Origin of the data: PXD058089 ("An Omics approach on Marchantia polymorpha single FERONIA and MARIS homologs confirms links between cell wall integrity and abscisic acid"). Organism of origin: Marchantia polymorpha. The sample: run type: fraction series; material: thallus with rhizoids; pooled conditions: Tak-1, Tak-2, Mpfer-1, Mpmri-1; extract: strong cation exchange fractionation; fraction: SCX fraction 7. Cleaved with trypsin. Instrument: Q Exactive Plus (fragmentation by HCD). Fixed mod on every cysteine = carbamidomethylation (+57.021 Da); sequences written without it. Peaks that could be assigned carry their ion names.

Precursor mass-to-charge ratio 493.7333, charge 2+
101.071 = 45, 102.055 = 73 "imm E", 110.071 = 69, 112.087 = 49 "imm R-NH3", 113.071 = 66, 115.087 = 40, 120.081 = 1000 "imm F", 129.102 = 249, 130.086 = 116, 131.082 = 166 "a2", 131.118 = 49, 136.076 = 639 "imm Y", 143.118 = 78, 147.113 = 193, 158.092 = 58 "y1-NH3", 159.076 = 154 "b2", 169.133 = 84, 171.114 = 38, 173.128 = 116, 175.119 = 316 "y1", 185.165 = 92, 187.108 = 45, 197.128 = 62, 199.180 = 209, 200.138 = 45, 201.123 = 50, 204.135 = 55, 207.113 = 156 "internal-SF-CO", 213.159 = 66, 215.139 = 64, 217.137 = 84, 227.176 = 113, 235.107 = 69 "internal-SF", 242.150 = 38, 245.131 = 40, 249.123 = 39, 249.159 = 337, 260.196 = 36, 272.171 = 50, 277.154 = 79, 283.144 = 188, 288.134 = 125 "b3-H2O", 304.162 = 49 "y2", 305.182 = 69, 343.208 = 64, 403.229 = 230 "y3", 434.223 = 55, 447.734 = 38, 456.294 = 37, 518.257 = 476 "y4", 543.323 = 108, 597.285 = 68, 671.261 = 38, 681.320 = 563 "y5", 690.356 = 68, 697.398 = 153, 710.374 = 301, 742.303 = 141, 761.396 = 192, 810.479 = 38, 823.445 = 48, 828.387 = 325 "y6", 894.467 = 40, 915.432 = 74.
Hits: {"ASFYDVER": "99%"}
PTMs: none | Theoretical neutral mass: 985.4505 Da | Precursor mass error: +1.6 ppm | Bond coverage: 6 of 7 | From protein: G-patch domain-containing protein (AXG93_3217s1270, A0A176VXN3) | Protein positions: 427-434 | Stretches of unproven order: A1-S2
Further peaks fit a co-eluting peptide: ILAM[+15.9949]SLAPR (2+), giving 227.176 -> b2; 272.171 -> y2; 343.208 -> y3; 456.294 -> y4; 543.323 -> y5; 690.356 -> y6; 761.396 -> y7